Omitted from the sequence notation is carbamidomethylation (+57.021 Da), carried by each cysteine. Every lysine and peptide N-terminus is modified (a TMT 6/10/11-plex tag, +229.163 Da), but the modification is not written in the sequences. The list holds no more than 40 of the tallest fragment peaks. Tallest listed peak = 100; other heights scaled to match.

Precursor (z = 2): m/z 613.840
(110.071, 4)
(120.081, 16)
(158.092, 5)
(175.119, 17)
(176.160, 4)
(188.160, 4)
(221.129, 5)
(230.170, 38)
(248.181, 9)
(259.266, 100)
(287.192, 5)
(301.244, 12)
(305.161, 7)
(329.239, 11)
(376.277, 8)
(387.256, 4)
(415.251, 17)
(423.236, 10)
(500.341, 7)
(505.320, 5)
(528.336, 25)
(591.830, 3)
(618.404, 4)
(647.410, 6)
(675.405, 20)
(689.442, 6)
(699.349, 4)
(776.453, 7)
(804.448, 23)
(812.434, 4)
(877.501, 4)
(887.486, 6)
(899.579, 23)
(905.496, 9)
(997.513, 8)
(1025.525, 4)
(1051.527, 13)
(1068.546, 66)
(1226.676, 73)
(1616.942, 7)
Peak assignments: precursor at 1226.676; tag ion at 230.170; b3 at 528.336; b5 at 804.448; b4 at 675.405; b2 at 415.251; y1 at 175.119; immonium F at 120.081; y3 at 423.236; b6 at 905.496; a5 at 776.453; a3 at 500.341; y2-NH3 at 305.161; b6-H2O at 887.486; a4 at 647.410; y1-NH3 at 158.092; b1 at 287.192; a2 at 387.256; y5 at 699.349; a6 at 877.501; y6 at 812.434
Best hit: GQLFETFR
Est. probability: 99%
Close rivals: -
Chemical formula: C54[13C]4H88N13[15N]O15; Calculated mass: 1225.6658 Da; Matched intensity: 51%; Bond coverage: 7 of 7; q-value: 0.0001; Protein: NAD kinase 1 (ppnKA, O31612); Taxon: Bacillus subtilis; Order taken from the database: none

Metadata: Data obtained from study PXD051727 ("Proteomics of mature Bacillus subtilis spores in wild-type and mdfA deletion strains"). Species of origin: Bacillus subtilis PY79. Sample details: strain: PY79; material: mature spores; extract: high pH reversed-phase peptide fraction; fraction: 6. For digestion, trypsin was used. The spectra were recorded on Orbitrap Fusion.